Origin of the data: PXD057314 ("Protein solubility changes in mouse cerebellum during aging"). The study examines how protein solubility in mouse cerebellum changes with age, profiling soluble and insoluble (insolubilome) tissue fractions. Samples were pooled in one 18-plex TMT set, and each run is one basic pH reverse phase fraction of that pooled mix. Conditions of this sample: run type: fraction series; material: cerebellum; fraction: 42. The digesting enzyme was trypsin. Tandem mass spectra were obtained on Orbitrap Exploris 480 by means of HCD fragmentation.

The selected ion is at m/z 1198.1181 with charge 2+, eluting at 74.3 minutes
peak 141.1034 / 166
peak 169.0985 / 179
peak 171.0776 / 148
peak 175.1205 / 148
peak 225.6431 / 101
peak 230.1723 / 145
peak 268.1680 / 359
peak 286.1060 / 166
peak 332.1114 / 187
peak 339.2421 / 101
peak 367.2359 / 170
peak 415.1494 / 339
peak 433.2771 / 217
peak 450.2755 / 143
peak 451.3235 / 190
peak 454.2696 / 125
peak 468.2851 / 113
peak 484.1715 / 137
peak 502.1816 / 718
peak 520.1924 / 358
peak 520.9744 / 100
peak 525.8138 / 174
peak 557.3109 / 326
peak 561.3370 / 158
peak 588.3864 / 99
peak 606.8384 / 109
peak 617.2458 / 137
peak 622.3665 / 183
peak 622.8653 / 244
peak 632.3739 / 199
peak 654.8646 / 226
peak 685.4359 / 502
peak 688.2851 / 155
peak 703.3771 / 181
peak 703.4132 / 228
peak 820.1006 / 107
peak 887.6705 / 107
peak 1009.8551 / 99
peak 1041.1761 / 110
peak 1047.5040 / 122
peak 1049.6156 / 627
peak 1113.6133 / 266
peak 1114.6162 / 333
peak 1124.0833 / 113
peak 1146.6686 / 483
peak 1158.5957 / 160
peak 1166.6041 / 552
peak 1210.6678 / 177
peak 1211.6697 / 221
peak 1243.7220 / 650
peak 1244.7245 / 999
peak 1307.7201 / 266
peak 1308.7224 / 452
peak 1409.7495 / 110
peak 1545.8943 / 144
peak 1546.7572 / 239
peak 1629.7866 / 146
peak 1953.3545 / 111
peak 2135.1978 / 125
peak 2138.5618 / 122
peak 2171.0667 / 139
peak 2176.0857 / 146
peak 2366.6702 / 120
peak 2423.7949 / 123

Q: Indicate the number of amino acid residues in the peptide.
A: Residue count: 20.

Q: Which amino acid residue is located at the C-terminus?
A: Residue: lysine (K).

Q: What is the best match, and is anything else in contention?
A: [+42.0106]-SSDTSPAVVTTPPPPSM[+15.9949]PHK[+304.2071] (confident, 99%)

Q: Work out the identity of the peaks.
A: 268.1680 int(PAV); 332.1114 b3; 367.2359 int(PAVV); 415.1494 b4-H2O; 451.3235 y1; 468.2851 int(PAVVT); 502.1816 b5-H2O; 520.1924 b5; 588.3864 y2; 617.2458 b6; 685.4359 y3; 688.2851 b7; 1049.6156 y7-CH4SO; 1113.6133 y7; 1114.6162 y7 isotope; 1146.6686 y8-CH4SO; 1210.6678 y8; 1211.6697 y8 isotope; 1243.7220 y9-CH4SO; 1307.7201 y9